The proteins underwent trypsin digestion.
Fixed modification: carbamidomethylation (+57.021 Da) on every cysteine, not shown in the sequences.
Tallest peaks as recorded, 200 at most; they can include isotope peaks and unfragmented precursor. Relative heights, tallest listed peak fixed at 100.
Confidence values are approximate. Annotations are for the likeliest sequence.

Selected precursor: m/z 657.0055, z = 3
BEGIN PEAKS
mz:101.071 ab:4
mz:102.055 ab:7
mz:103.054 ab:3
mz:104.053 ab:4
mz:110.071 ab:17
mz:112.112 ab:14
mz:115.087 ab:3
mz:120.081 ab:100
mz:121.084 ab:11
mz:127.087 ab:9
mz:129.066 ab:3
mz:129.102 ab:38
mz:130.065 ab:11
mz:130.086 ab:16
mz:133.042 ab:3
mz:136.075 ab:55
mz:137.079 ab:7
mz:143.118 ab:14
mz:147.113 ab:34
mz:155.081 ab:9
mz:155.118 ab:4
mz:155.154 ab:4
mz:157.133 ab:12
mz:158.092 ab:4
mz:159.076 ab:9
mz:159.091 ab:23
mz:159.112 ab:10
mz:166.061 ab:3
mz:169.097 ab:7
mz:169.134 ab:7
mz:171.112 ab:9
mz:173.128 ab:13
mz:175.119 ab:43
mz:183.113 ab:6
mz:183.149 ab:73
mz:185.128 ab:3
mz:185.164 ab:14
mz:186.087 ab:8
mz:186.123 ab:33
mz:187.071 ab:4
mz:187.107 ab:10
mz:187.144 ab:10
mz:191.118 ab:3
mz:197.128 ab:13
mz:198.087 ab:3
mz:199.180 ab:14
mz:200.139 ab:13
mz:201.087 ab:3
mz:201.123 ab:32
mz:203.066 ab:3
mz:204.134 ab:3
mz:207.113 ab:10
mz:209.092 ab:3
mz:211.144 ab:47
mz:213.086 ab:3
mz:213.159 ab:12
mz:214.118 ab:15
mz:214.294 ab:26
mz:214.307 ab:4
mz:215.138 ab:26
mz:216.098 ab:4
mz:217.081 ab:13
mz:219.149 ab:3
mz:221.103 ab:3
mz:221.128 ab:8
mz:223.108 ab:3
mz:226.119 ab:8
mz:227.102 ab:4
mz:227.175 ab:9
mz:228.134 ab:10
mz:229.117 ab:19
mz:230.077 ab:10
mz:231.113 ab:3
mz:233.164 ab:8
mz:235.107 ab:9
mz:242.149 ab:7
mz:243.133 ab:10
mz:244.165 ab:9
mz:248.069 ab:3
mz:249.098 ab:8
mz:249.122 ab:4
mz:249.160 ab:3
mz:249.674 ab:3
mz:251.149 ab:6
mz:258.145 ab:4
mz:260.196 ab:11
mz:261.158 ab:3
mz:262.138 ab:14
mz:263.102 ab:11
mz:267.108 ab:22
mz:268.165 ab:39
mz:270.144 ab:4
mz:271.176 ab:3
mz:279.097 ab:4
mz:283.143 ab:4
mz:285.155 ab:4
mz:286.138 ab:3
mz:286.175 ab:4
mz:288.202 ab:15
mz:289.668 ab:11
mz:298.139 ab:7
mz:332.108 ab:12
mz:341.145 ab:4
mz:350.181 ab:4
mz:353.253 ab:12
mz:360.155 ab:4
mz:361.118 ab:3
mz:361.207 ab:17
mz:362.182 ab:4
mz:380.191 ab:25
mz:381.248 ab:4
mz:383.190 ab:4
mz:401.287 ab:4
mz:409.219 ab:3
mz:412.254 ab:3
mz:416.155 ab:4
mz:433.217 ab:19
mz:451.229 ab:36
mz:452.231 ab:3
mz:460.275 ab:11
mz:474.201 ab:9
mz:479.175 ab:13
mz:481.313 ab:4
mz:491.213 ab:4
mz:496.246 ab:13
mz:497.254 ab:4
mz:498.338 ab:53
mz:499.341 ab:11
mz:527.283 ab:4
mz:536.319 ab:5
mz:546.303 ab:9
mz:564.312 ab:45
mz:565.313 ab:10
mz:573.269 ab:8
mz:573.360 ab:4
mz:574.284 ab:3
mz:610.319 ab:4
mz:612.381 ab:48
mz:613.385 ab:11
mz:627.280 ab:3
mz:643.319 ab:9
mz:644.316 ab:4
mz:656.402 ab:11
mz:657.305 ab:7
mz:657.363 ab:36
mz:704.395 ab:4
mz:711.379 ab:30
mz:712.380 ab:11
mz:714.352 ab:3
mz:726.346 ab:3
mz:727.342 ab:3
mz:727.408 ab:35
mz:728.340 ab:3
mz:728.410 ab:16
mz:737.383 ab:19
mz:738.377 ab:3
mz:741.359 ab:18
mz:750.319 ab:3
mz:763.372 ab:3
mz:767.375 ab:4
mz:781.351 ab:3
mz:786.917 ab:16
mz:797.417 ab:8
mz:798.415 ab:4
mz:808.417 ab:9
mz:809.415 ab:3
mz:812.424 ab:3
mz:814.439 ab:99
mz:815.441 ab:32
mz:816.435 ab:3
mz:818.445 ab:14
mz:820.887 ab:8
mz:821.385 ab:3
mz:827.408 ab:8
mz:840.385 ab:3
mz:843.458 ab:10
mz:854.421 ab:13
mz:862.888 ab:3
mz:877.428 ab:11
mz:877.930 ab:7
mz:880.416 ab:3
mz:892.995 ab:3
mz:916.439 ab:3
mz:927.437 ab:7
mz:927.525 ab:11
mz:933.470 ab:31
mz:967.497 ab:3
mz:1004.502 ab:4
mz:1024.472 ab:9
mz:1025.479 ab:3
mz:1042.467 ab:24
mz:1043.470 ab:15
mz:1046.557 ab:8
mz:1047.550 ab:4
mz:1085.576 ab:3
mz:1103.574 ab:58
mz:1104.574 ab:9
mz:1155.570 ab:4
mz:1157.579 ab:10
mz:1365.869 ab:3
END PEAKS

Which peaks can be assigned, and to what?
175.119: y1 +R | 288.202: y2 +I | 401.287: y3 +I | 498.338: y4 +P | 249.674: y4^2 | 612.381: y5 +N | 727.408: y6 +D | 814.439: y7 +S | 927.525: y8 +L | 1157.579: y10 +DD | 267.108: b2 +EH | 380.191: b3 +L | 451.229: b4 +A | 226.119: b4^2 | 564.312: b5 +I | 711.379: b6 +F | 812.424: b7 +T | 1155.570: b10 +DDL | 158.092: y1-17 | 271.176: y2-17 | 481.313: y4-17 | 797.417: y7-17 | 249.098: b2-18 | 362.182: b3-18 | 433.217: b4-18 | 546.303: b5-18 | 1024.472: b9-18 | 102.055: a1 | 536.319: a5 | 332.108: TDD internal | 479.175: FTDD internal | 110.071: imm H | 120.081: imm F | 121.084: imm F 13C | 452.231: b4 13C | 499.341: y4 13C | 565.313: b5 13C | 613.385: y5 13C | 712.380: b6 13C | 728.410: y6 13C | 798.415: y7-17 13C | 815.441: y7 13C | 1025.479: b9-18 13C

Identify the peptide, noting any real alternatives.
- EHLAIFTDDLSDNPIIR	99%

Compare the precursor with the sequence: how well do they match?
The theoretical value, m/z 657.0057, yields a relative error of -0.3 ppm.

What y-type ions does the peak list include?
y1, y2, y3, y4, y5, y6, y7, y8 and y10.